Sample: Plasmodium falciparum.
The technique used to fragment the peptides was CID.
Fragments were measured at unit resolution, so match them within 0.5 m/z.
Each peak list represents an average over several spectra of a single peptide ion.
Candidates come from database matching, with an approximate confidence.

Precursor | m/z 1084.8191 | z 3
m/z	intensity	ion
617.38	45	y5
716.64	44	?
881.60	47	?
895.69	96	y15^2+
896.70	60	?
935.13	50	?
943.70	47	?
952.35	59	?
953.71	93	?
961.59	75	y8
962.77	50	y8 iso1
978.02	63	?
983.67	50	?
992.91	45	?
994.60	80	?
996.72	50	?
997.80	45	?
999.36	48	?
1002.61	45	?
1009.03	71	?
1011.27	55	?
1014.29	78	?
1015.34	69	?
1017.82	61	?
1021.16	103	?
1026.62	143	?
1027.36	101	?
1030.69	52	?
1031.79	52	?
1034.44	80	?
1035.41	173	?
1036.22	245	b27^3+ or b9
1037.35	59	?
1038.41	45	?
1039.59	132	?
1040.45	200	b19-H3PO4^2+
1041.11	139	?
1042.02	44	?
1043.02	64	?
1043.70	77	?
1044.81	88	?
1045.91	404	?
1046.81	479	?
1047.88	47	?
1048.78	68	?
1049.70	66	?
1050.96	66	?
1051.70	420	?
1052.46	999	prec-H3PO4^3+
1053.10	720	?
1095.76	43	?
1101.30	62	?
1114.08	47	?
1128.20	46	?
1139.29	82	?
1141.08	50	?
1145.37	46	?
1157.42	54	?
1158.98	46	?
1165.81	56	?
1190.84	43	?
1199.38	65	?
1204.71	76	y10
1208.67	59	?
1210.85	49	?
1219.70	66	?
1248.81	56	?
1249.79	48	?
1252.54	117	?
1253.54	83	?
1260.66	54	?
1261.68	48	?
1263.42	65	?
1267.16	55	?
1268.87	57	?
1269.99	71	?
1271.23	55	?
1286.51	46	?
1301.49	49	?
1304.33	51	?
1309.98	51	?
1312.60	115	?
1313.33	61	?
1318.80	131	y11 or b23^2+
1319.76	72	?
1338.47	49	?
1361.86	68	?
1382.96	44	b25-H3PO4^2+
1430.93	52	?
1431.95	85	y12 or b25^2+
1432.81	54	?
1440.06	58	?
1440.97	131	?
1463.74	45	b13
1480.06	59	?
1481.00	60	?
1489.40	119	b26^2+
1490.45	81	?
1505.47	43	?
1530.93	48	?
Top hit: S(ph)SEEVGEHTNSIINEDINKDQTDIIDEK
Assignment confidence: toss-up
Competing matches: SSEEVGEHTNS(ph)IINEDINKDQTDIIDEK, long shot; SS(ph)EEVGEHTNSIINEDINKDQTDIIDEK, long shot; SSEEVGEHT(ph)NSIINEDINKDQTDIIDEK, long shot
The site of the modification is ambiguous.